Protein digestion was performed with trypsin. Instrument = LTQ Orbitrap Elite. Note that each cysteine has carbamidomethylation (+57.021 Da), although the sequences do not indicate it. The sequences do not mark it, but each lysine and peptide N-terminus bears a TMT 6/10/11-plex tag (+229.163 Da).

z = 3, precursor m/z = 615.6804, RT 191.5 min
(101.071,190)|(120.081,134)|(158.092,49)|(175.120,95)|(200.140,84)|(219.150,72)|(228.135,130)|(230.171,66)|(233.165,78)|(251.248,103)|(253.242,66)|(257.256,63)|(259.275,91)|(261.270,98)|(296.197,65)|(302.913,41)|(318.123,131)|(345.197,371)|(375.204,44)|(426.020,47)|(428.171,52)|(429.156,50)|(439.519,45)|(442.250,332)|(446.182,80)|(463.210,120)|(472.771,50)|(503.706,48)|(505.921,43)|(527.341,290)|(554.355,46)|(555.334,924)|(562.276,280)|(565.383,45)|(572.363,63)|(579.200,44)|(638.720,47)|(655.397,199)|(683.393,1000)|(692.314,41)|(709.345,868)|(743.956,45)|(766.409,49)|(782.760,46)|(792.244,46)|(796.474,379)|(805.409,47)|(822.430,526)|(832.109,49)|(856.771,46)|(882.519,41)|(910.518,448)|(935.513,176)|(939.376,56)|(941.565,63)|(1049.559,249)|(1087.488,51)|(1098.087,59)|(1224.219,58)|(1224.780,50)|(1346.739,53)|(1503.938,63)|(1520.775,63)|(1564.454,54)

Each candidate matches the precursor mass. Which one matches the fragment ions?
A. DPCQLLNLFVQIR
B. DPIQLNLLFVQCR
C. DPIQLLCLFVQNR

Option B, DPIQLNLLFVQCR.

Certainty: confident
Annotation:
- imm Q, 101.071
- imm F, 120.081
- y1-NH3, 158.092
- y1, 175.120
- int(LN-CO), 200.140
- int(LN), 228.135
- whole tag, 230.171
- y2-NH3, 318.123
- b1, 345.197
- int(FVQ), 375.204
- b2, 442.250
- y3-NH3, 446.182
- y3, 463.210
- a3, 527.341
- b3, 555.334
- y4, 562.276
- a4, 655.397
- b4, 683.393
- y5-NH3, 692.314
- y5, 709.345
- b5, 796.474
- y6-NH3, 805.409
- y6, 822.430
- a6, 882.519
- b6, 910.518
- y7, 935.513
- y8, 1049.559